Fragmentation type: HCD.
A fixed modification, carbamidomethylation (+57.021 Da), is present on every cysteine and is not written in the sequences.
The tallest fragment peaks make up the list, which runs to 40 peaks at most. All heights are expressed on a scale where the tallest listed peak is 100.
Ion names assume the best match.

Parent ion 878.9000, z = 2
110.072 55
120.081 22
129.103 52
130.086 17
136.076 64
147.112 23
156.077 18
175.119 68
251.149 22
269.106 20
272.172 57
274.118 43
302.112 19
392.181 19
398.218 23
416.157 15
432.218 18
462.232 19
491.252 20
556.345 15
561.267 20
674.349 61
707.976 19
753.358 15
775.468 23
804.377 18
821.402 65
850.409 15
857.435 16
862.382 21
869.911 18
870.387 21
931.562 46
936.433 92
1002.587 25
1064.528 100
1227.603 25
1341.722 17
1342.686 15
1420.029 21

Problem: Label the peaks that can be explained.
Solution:
175.12	y1+
432.22	y3+
561.27	y4+
674.35	y5+
821.40	y6+
936.43	y7+
1064.53	y8+
1227.60	y9+
302.11	b2+
416.16	b3+
804.38	y6-NH3+
274.12	a2+
869.91	precursor-H2O++
870.39	precursor-NH3++
120.08	immonium F
136.08	immonium Y

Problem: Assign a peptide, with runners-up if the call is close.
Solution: DWNNYKDFLEQER [0.99]

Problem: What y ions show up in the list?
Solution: y1, y3, y4, y5, y6, y7, y8 and y9.

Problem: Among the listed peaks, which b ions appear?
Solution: b2 and b3.

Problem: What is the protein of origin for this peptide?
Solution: HLA class II histocompatibility antigen, DQ beta 2 chain (HLA-DQB2, P05538), residues 91 to 103.